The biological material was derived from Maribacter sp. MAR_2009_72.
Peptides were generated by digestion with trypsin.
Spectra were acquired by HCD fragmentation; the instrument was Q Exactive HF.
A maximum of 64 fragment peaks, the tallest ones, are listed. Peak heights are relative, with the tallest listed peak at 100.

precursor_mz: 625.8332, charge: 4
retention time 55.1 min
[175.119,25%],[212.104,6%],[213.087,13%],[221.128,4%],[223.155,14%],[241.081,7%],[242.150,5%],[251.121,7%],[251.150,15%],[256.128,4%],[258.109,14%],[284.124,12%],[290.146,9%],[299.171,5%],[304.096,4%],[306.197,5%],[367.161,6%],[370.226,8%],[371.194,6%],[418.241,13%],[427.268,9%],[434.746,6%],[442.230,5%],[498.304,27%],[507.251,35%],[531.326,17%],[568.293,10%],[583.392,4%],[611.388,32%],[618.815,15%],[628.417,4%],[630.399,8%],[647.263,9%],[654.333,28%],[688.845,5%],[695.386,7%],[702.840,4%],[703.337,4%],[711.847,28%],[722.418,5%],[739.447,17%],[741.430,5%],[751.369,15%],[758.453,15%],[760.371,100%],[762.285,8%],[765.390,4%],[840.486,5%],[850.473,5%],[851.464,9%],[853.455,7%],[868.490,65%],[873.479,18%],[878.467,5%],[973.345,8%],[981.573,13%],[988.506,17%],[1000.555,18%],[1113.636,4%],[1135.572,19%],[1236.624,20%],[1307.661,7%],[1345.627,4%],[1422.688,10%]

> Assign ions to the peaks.
175.119 y_1; 213.087 internal-PN[Deamidated]; 242.150 internal-IQ; 258.109 internal-QE; 284.124 internal-PN[Deamidated]A; 290.146 y_2; 299.171 internal-ANI; 306.197 b_6^2; 370.226 b_7^2; 371.194 internal-IQE; 418.241 y_3; 427.268 b_4; 434.746 b_8^2; 442.230 internal-AIQE; 498.304 b_5; 507.251 y_13^3; 531.326 y_4; 568.293 y_9^2; 583.392 a_6; 611.388 b_6; 618.815 y_10^2; 630.399 y_5; 647.263 internal-PN[Deamidated]ATFD; 654.333 y_11^2; 702.840 y_12-18^2; 703.337 y_12-17^2; 711.847 y_12^2; 722.418 b_7-17; 739.447 b_7; 741.430 y_6-17; 751.369 y_13-18^2; 758.453 y_6; 760.371 y_13^2; 850.473 b_8-18; 851.464 b_8-17; 868.490 b_8; 873.479 y_7; 981.573 b_9; 988.506 y_8; 1135.572 y_9; 1236.624 y_10; 1307.661 y_11; 1422.688 y_12

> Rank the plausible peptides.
{"KANIAIQELPN[Deamidated]ATFDDQVLKDR": "99%"}